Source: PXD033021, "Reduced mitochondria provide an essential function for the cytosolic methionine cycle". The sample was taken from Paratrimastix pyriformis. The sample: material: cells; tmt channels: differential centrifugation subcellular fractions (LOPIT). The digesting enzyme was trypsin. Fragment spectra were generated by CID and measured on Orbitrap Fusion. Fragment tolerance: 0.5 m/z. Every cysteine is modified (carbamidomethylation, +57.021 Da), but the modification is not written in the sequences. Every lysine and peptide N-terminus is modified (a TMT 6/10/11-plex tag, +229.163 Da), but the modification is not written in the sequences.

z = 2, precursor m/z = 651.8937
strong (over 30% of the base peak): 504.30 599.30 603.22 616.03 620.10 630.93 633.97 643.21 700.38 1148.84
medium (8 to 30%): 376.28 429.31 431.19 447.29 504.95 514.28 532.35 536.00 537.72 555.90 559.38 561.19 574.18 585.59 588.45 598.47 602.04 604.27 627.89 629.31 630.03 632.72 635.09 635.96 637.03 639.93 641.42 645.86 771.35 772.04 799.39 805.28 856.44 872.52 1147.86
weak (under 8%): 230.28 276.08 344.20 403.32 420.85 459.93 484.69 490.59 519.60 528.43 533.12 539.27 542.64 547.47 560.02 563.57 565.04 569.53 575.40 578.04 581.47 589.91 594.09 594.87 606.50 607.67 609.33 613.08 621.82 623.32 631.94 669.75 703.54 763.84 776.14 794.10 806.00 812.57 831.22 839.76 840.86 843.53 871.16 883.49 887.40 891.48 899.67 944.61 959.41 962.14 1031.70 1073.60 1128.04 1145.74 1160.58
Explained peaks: {"344.20": "b1", "376.28": "y1", "403.32": "a2", "429.31": "y2-H2O", "431.19": "b2", "447.29": "y2", "504.30": "y3 or a3", "514.28": "b3-H2O", "532.35": "b3", "603.22": "y4 or b4", "643.21": "parent-H2O 2+", "700.38": "y5", "771.35": "y6", "799.39": "b6", "856.44": "b7", "872.52": "y7", "959.41": "y8"}
Match: NSTAPVGAK (high)
Chemical formula: C51[13C]8H101N13[15N]2O17 | Calculated mass: 1301.7709 Da | Mass error: +1.5 ppm | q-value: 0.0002 | Protein match: Sde2 N-terminal ubiquitin domain-containing protein (PAPYR_97, A0ABQ8UZV0) | Position in protein: 89-97 | Organism: Paratrimastix pyriformis | Residues the ladder does not order: P5-V6